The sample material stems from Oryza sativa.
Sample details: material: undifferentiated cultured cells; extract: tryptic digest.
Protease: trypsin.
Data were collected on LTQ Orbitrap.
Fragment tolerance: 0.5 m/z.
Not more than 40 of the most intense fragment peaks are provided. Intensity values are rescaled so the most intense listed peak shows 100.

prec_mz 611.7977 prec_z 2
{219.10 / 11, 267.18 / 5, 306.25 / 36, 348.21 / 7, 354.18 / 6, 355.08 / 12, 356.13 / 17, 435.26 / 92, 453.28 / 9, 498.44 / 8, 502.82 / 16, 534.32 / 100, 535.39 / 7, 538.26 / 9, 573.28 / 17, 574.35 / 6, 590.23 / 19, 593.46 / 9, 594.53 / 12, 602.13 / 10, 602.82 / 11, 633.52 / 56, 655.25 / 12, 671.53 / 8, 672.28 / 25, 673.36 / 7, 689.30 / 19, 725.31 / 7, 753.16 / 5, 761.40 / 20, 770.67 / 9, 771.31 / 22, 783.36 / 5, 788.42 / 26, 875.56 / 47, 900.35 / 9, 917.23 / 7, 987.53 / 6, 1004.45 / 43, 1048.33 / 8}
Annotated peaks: 306.25: y2 +MR, 435.26: y3 +E, 534.32: y4 +V, 633.52: y5 +V, 761.40: y6 +Q, 875.56: y7 +N, 1004.45: y8 +E, 502.82: y8++, 538.26: y9++ +A, 219.10: b2 +FA, 348.21: b3 +E, 590.23: b5 +NQ, 689.30: b6 +V, 788.42: b7 +V, 987.53: y8-NH3, 573.28: b5-NH3, 672.28: b6-NH3, 771.31: b7-NH3, 900.35: b8-NH3, 602.82: precursor-H2O++, 535.39: y4 isotope, 574.35: b5-NH3 isotope, 673.36: b6-NH3 isotope
Sequence: FAENQVVEMR
Estimated confidence: 99%
Modifications: none | Theoretical neutral mass: 1221.5812 Da | Mass error: -0.3 ppm | Share of listed intensity explained: 81% | Bond coverage: 8 of 9 | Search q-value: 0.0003 | Protein's organism: Oryza sativa | Measured neutral mass: 1221.581 Da | Residues the ladder does not order: M9-R10